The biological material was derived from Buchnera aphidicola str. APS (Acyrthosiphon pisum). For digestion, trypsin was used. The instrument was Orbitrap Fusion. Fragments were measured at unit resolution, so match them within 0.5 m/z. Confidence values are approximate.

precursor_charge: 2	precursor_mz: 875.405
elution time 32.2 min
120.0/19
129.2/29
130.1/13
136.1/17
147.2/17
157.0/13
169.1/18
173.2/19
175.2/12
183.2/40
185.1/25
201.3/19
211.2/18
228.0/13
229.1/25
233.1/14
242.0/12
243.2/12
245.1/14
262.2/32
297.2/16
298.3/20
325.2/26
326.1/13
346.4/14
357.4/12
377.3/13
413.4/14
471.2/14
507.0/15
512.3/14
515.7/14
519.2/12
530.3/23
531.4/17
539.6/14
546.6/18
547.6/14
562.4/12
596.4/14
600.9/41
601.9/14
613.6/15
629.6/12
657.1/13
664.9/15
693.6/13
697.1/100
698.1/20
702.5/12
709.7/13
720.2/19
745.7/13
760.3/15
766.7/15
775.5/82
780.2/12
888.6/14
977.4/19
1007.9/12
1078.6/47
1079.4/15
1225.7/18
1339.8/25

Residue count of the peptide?
Number of residues: 15.

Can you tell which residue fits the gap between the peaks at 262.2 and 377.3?
A gap of 115.1 fits aspartate (D), residue mass 115.0.

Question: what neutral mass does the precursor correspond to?
Multiplying (m/z − 1.00728) by 2 gives a neutral mass of 1748.795 Da.

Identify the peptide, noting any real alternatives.
SLPLNFTQENNDDSR (confident)

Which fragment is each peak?
775.5: y13++
1078.6: y9
183.2: b2-H2O
262.2: y2
1339.8: y11
298.3: b3
173.2: a2
120.0: F immonium
720.2: y6
201.3: b2
977.4: y8
1225.7: y10
613.6: y10++
1079.4: y9 isotope
377.3: y3
702.5: y6-H2O
175.2: y1

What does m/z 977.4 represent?
m/z 977.4 is assigned as y8, that is, the last 8 residues (QENNDDSR), charge 1+.